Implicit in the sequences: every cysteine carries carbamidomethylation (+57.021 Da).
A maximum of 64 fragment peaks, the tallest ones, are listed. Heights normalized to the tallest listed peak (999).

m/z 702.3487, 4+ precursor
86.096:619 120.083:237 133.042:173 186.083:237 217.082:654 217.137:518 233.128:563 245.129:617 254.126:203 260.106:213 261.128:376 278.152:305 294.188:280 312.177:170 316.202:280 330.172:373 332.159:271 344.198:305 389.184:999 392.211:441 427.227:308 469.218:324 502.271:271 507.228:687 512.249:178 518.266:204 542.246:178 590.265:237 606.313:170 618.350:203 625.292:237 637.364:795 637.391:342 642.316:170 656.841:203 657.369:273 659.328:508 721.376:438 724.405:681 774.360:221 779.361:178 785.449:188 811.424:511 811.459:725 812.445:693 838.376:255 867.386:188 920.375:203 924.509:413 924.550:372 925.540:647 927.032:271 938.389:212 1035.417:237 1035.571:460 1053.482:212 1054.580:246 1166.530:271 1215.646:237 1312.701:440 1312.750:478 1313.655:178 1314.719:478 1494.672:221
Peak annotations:
| m/z | ion |
|---|---|
| 86.096 | immonium L/I |
| 120.083 | immonium F |
| 133.042 | immonium C(cam) |
| 217.082 | b2 |
| 330.172 | b3 |
| 332.159 | internal SPF |
| 344.198 | internal PFV |
| 389.184 | internal PYQ |
| 427.227 | b4 |
| 502.271 | internal LPYQ |
| 507.228 | internal PFFD |
| 637.364 | y5 |
| 656.841 | y11²⁺ |
| 724.405 | y6 |
| 811.424 | y7 |
| 924.509 | y8 |
| 1035.571 | y9-NH3 |
| 1215.646 | y10 |
| 1312.701 | y11 |
| 1494.672 | b13 |
Candidate peptides:
  TDLPFFDTCVANLPYQISSPFVFK (0.90)
Molecular formula: C133H192N28O37S; Calculated monoisotopic mass: 2805.3724 Da; Mass error: -2.4 ppm; Bond coverage: 9 of 23; Source protein: Dimethyladenosine transferase (DIMT1, Q9UNQ2); Taxon: Homo sapiens; Neutral mass: 2805.366 Da; Order not shown by the fragments: T1-D2, F5-L13, Y15-Q16, P20-K24

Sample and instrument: The analysed material came from Homo sapiens. Sample conditions: material: induced pluripotent stem cells; strain: 32R1-P32. Proteolysis was carried out with trypsin. Analysis was carried out on TripleTOF 5600.